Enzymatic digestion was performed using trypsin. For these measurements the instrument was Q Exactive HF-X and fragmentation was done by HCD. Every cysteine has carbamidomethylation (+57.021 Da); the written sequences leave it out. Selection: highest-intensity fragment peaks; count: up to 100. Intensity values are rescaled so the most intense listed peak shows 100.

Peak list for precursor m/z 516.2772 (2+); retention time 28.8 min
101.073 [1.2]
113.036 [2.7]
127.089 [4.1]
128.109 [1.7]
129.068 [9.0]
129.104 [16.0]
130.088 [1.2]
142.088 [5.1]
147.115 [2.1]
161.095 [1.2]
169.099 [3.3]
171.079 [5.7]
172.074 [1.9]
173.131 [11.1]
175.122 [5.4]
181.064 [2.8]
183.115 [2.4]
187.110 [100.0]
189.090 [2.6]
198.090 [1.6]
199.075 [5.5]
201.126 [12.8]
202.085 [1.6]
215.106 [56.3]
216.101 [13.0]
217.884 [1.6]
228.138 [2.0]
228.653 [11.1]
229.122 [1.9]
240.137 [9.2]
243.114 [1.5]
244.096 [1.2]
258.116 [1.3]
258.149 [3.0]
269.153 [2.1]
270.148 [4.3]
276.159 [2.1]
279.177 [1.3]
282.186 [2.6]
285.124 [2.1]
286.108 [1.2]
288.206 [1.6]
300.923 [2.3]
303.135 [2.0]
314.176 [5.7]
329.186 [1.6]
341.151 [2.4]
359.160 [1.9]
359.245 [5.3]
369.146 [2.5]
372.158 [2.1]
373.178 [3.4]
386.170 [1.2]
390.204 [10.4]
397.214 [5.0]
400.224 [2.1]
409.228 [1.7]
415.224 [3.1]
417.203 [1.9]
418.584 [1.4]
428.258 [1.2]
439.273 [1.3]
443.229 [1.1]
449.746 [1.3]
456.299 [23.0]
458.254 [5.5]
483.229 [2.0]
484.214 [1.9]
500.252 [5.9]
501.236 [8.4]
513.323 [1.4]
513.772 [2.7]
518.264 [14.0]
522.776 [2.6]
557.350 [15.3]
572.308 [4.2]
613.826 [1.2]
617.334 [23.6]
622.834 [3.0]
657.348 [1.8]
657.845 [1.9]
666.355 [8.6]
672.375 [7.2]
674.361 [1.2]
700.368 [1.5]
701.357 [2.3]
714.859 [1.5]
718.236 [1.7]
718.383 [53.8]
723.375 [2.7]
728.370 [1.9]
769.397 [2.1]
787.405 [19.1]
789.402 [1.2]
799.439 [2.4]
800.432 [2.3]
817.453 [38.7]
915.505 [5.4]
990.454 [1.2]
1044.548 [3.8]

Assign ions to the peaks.
147.115: y(1)
276.159: y(2)
390.204: y(3)
518.264: y(4)
617.334: y(5)
718.383: y(6)
817.453: y(7)
409.228: y(7)²⁺
215.106: b(2)
314.176: b(3)
415.224: b(4)
129.104: y(1)-H2O
130.088: y(1)-NH3
258.149: y(2)-H2O
373.178: y(3)-NH3
500.252: y(4)-H2O
501.236: y(4)-NH3
700.368: y(6)-H2O
701.357: y(6)-NH3
799.439: y(7)-H2O
800.432: y(7)-NH3
400.224: y(7)-H2O²⁺
397.214: b(4)-H2O
187.110: a(2)
173.131: internal VT-CO
183.115: internal VT-H2O
201.126: internal VT
228.138: internal VQ
243.114: internal QN
244.096: internal NE
329.186: internal TVQ
372.158: internal QNE
428.258: internal VTVQ
443.229: internal TVQN
101.073: immonium Q

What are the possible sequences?
DVVTVQNEK
Match probability: 0.90
Apparently also in the isolation window: TNSTVEKNDTPAIR (3+), giving y(1) 175.122, b(2) 216.101, y(2) 288.206, b(3) 303.135, y(3) 359.245, y(4) 456.299, y(5) 557.350, y(6) 672.375